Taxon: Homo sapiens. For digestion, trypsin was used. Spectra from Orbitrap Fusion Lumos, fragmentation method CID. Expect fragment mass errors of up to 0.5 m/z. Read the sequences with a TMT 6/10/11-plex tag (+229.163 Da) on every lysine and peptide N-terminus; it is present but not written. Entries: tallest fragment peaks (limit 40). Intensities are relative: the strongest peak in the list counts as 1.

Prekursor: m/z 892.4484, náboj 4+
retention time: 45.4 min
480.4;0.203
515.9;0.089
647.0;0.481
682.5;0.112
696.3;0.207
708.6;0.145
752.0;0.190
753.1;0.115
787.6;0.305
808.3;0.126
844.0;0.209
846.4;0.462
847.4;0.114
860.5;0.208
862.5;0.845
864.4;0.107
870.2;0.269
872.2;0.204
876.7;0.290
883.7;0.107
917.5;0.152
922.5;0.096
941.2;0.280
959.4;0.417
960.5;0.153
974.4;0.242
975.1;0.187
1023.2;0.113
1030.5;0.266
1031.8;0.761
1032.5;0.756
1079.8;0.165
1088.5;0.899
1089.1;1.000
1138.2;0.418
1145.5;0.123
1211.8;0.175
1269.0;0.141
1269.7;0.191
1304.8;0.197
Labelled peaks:
mz,ion
708.6,y12++
752.0,y13++ +S
787.6,y14++ +A
844.0,y15++ +I
917.5,y16++ +M[Oxidation]
974.4,y17++ +N
1031.8,y18++ +D
1088.5,y19++ +L
1138.2,y20++ +V
1211.8,y21++ +M[Oxidation]
808.3,y21+++
1269.0,y22++ +D
1304.8,y23++ +A
870.2,y23+++
846.4,b6+
959.4,b7+ +I
480.4,b7++
1030.5,b8+ +A
515.9,b8++
1145.5,b9+ +D
647.0,b10++ +M[Oxidation]
941.2,b15++
847.4,b6+ M+1
960.5,b7+ M+1
Best match: ASTLDEIADM[Oxidation]VLDNM[Oxidation]IASGQLDESIRENVR
Confidence: very likely
Modified residues: oxidation on M10 and oxidation on M15
Calculated mass: 3565.7443 Da
Error: +5.7 ppm
Bonds covered: 13 of 29
From protein: Sodium bicarbonate cotransporter 3 (SLC4A7, Q9Y6M7)
Protein positions: 180-209
Precursor neutral mass: 3565.764 Da
Order not shown by the fragments: A1-E6, G19-R30